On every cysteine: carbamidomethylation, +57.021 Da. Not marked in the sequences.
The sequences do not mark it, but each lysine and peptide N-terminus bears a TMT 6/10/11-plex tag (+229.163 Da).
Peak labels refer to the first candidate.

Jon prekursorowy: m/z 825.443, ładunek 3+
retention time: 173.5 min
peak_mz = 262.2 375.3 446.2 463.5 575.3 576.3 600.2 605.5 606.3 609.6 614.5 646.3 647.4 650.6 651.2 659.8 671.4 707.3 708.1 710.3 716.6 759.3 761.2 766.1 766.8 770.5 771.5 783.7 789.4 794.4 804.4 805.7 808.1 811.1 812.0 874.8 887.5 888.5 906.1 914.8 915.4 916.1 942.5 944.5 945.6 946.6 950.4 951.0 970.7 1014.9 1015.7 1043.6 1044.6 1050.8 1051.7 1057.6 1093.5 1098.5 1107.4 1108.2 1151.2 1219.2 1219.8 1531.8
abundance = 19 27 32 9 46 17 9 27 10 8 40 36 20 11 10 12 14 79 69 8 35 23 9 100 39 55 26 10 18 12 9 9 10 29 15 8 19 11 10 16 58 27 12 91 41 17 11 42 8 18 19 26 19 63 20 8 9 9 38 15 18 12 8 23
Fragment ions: y2 at 262.2, y3 at 375.3, y4 at 446.2, y5 at 575.3, y5 13C at 576.3, b10²⁺ at 609.6, y6 at 646.3, y6 13C at 647.4, b11²⁺ at 659.8, b5 at 671.4, b12-H2O²⁺ at 707.3, b12²⁺ at 716.6, y7 at 759.3, b13²⁺ at 766.1, y14²⁺ at 766.8, b6 at 770.5, b6 13C at 771.5, b14²⁺ at 794.4, y8 at 887.5, y8 13C at 888.5, b16-H2O²⁺ at 906.1, b16²⁺ at 915.4, b8 at 942.5, y9 at 944.5, y9 13C at 945.6, b17²⁺ at 951.0, b18²⁺ at 1014.9, y10 at 1043.6, y10 13C at 1044.6, b19²⁺ at 1050.8, b9 at 1057.6, b20²⁺ at 1107.4
Call: ADLAAVTADCTLVGQLAEALSR [confident]
Modifications: only the fixed ones
Explained intensity: 67%
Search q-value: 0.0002
Protein: Nicastrin (PAPYR_5294, A0ABQ8UHS9)
Location: 454-475
Organism: Paratrimastix pyriformis

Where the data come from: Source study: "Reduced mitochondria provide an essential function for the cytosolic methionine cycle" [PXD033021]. Organism(s): Paratrimastix pyriformis. Sample details: material: cells; tmt channels: differential centrifugation subcellular fractions (LOPIT). The protease used was trypsin. Spectra were recorded on Orbitrap Fusion using CID fragmentation. Expect fragment mass errors of up to 0.5 m/z.